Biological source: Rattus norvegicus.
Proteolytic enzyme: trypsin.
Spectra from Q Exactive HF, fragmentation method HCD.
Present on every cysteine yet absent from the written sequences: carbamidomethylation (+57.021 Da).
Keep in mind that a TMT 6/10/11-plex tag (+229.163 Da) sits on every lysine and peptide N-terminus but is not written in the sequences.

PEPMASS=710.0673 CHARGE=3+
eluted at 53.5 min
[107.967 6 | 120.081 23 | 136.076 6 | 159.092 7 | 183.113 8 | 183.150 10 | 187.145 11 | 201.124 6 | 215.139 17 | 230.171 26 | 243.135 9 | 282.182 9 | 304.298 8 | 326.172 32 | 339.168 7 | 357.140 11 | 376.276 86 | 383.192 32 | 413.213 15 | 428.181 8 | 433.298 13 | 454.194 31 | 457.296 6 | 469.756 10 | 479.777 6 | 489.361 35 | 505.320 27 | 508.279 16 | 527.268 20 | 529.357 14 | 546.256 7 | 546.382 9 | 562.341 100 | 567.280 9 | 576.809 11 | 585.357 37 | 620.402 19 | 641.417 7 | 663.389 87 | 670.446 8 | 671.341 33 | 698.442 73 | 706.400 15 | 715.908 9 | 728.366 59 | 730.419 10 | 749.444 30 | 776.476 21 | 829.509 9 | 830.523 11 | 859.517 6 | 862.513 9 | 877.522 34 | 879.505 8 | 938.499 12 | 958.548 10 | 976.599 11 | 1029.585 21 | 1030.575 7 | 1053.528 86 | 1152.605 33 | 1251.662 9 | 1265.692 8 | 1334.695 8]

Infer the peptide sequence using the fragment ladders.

Taking the precursor at m/z 710.0673 with its charge of 3+, we get a neutral mass of 2127.180 Da.

The y-ion series, read from the C-terminus, with a start of 19.018 (water plus a proton):
y1 376.276: +357.258 = K(+229.16)
y2 505.320: +129.044 = E
y3 562.341: +57.021 = G
y4 663.389: +101.048 = T
y5 776.476: +113.087 = L/I
y6 877.522: +101.046 = T
y7 976.599: +99.077 = V
Beyond the last y ion, up to the whole peptide (MH+): 1151.59 = a gap of unknown composition

b ions read from the N-terminal end; the starting point is a proton (1.007):
b2 508.279: +507.272 = perhaps D + Y, or F + M, after taking off the terminal +229.16 (order unknown)
b3 671.341: +163.062 = Y
b4 728.366: +57.025 = G
b6 938.499: +210.133 = perhaps L/I + P (order unknown)
b7 1053.528: +115.029 = D
b8 1152.605: +99.077 = V
b9 1251.662: +99.057 = V

Together the steps give <507.272>YG<210.133>DVVTLTGEK, with each open stretch written as its mass. Read L as L or I.

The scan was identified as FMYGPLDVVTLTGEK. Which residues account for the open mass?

The gap of 507.272 is [+229.1629]-FM, calculated 507.272.
The gap of 210.133 is PL, calculated 210.137.
Whole peptide: calculated 2127.169 Da, measured 2127.180.

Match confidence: high, 99%
Annotated peaks: 562.341 [y3], 663.389 [y4], 376.276 [y1], 1053.528 [b7], 728.366 [b4], 877.522 [y6], 1152.605 [b8], 671.341 [b3], 326.172 [internal PLD], 383.192 [internal GPLD], 505.320 [y2], 230.171 [intact tag], 120.081 [imm F], 776.476 [y5], 215.139 [internal TL], 508.279 [b2], 938.499 [b6], 187.145 [internal TL-CO], 976.599 [y7], 1251.662 [b9], 1334.695 [b10-H2O], 183.113 [internal VT-H2O], 201.124 [internal VT], 136.076 [imm Y], 859.517 [y6-H2O]